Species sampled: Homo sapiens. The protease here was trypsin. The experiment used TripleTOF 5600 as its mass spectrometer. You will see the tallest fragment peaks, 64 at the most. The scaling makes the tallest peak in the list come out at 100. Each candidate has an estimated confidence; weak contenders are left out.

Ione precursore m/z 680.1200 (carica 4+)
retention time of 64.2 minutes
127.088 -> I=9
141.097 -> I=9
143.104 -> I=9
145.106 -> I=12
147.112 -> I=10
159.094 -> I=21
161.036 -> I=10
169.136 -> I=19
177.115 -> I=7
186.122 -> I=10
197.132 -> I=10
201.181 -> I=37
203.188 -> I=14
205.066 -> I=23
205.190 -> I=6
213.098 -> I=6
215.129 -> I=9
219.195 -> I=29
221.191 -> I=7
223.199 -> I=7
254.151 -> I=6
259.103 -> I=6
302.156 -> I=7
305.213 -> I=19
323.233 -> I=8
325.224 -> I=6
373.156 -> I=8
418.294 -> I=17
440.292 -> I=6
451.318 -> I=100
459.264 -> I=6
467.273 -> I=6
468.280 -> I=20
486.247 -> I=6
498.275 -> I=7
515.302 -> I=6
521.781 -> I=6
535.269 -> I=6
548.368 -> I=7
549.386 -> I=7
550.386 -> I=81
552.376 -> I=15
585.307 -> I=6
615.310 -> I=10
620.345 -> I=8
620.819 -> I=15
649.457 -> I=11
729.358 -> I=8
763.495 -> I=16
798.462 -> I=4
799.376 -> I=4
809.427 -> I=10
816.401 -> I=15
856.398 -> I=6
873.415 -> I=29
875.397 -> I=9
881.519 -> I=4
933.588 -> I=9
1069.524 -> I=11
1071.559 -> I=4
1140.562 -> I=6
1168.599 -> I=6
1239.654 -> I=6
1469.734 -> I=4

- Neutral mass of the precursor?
  By the relation M = (m/z − 1.00728) × 4, M is 2716.451 Da.

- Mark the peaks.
  451.318 -> y1 +K(itraq8), 550.386 -> y2 +V, 649.457 -> y3 +V, 763.495 -> y4 +N, 933.588 -> y6 +GL, 468.280 -> b1 +(itraq8)-Y, 615.310 -> b2 +M(ox), 729.358 -> b3 +N, 816.401 -> b4 +S, 873.415 -> b5 +G, 1069.524 -> b7 +PV, 1168.599 -> b8 +V, 1239.654 -> b9 +A, 1469.734 -> b11 +MV, 856.398 -> b5-NH3, 254.151 -> int GPV, 259.103 -> int NSG, 498.275 -> int PVVAM, 159.094 -> imm(W), 305.213 -> cleaved tag

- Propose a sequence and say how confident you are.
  {"(itraq8)-YM(ox)NSGPVVAMVWEGLNVVK(itraq8)": "almost certain, 99%"}

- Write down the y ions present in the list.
  y1, y2, y3, y4 and y6.

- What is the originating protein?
  Putative nucleoside diphosphate kinase (NME2P1, O60361), residues 52 to 70 (shared; other genes: 1).

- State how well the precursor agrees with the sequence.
  Error -1.2 ppm vs. calculated m/z 680.1208.

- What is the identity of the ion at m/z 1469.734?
  mz=1469.734; ion=b11; description=the first 11 residues (YMNSGPVVAMV), charge 1+